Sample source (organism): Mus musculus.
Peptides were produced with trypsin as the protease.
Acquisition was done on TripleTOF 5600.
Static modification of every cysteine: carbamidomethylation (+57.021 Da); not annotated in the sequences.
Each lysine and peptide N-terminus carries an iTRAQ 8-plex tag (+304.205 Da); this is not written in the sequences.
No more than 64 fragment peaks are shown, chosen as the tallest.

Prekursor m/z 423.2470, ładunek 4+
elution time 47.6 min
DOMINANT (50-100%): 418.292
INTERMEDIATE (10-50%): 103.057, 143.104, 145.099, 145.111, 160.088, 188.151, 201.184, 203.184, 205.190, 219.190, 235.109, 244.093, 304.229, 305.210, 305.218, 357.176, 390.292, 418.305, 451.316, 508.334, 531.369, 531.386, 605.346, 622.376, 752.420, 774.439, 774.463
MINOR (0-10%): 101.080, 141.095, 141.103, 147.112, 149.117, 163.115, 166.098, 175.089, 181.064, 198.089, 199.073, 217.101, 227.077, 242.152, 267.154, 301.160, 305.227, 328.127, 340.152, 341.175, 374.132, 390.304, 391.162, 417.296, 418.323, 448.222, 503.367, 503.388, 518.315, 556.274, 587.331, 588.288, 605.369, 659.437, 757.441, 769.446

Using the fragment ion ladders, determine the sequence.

The neutral mass is 1688.959 Da for the 4+ precursor at m/z 423.2470.

y series | from C-terminus | start H2O + H+ (19.018):
y1 451.316: +432.298 = K(+304.21)
y2 508.334: +57.018 = G
y3 622.376: +114.042 = N
y4 769.446: +147.070 = F
Going from the last y ion to the whole peptide (MH+): 920.52 = residues left unassigned

In the b series, reading runs from the N-terminus and begins at a proton (1.007):
b1 418.292: +417.285 = L/I with the terminal +304.21
b2 531.386: +113.094 = L/I
b3 659.437: +128.051 = Q
b4 774.463: +115.026 = D

b 774.463 plus y 769.446 differs from the neutral mass plus two protons by 147.06 = F

Matched to LLQDFFNGK, 1688.971 Da calc. The steps do not tell L from I, so the letters chosen there are not shown by the ladders.

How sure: 99%
Ions assigned: 305.210 = cleaved tag, 357.176 = internal LQD, 390.304 = a1, 391.162 = internal QDF, 418.292 = b1, 451.316 = y1, 503.388 = a2, 508.334 = y2, 531.386 = b2, 605.346 = y3-NH3, 622.376 = y3, 659.437 = b3, 752.420 = y4-NH3, 757.441 = b4-NH3, 769.446 = y4, 774.463 = b4